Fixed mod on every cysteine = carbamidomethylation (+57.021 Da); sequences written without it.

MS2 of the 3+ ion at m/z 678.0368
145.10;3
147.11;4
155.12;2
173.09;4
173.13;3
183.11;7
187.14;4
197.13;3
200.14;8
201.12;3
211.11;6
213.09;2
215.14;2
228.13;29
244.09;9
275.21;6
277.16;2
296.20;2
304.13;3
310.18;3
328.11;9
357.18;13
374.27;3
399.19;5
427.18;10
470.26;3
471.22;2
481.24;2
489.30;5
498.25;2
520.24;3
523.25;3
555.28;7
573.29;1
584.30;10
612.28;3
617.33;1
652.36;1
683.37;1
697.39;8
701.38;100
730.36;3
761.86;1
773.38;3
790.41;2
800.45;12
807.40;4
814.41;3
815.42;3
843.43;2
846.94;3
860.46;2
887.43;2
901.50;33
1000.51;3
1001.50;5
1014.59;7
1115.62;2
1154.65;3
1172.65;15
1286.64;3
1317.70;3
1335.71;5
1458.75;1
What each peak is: 147.11 is y1, 275.21 is y2, 374.27 is y3, 489.30 is y4, 701.38 is y6, 800.45 is y7, 901.50 is y8, 1014.59 is y9, 1115.62 is y10, 1172.65 is y11, 1335.71 is y12, 228.13 is b2, 584.30 is b5, 697.39 is b6, 860.46 is b7, 683.37 is y6-H2O, 1154.65 is y11-H2O, 1317.70 is y12-H2O, 211.11 is b2-NH3, 843.43 is b7-NH3, 1000.51 is b9-H2O, 1001.50 is b9-NH3, 200.14 is a2, 173.13 is internal TV-CO, 183.11 is internal TV-H2O, 187.14 is internal TL-CO, 197.13 is internal VP, 201.12 is internal TV, 213.09 is internal PD, 215.14 is internal TL, 244.09 is internal DQ, 277.16 is internal LY, 328.11 is internal PDD, 357.18 is internal IDQ, 427.18 is internal VPDD, 470.26 is internal IDQL, 471.22 is internal NIDQ, 520.24 is internal DQLY, 555.28 is internal PDDVK
Leading candidate: INIDQLYGTLTVPDDVKK (confidence 99%)
PTMs: none; Elemental formula: C91H150N22O30; Calculated monoisotopic mass: 2031.0888 Da; Precursor error: -0.1 ppm; Cleavages seen: 13 of 17; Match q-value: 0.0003; Source protein: Peptidase family S33 (Fjoh_1717, A5FJ69); Location: 35-52; Protein's organism: Flavobacterium johnsoniae; Neutral mass: 2031.089 Da; Order taken from the database: I1-N2, I3-Q5, P13-D14

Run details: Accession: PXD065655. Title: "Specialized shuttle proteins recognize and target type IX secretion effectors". The material is from Flavobacterium johnsoniae. Sample conditions: strain: CJ1827 (streptomycin-resistant derivative of ATCC 17061); material: cell lysate; medium: Casitone Yeast Extract (CYE); extract: anti-GFP co-immunoprecipitation after DSSO cross-linking. Cleaved with trypsin. MS/MS acquired on Q Exactive Plus. Processing: isotope clusters collapsed and converted to charge 1; other peaks left as measured.